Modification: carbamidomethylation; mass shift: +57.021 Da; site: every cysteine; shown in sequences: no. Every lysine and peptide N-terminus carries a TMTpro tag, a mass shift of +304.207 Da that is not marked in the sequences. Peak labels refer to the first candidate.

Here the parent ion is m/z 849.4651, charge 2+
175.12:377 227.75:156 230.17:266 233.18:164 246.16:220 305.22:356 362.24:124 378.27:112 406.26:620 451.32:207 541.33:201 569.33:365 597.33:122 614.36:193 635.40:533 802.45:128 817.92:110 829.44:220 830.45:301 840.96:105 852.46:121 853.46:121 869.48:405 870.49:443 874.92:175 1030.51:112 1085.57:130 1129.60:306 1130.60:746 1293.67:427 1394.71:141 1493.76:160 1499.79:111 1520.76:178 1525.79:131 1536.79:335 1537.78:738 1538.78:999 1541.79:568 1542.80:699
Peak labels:
mz,ion
175.12,y1 +R
614.36,y5
869.48,y8 +PGT
1129.60,y10 +PY
406.26,b1 +T
569.33,b2 +Y
829.44,b4 +PY
597.33,y5-NH3
852.46,y8-NH3
378.27,a1
541.33,a2
840.96,parent-NH3(2+)
305.22,intact tag
853.46,y8-NH3 iso1
870.49,y8 iso1
Interpretation: TYPYPGTPITQR (90%)
Elemental formula: C72[13C]7H121N17[15N]2O22 | Calculated monoisotopic mass: 1696.9109 Da | Precursor mass error: +2.8 ppm | Intensity explained: 34% | Backbone bonds with an ion: 5 of 11 | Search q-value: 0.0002 | Protein's organism: Homo sapiens | Observed mass: 1696.916 Da | Order taken from the database: P3-Y4, P5-T7, P8-Q11

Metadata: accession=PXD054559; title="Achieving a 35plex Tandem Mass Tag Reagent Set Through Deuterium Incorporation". Sample: Homo sapiens. Sample details: material: cells. Proteins were cut into peptides with trypsin. Acquired with HCD fragmentation.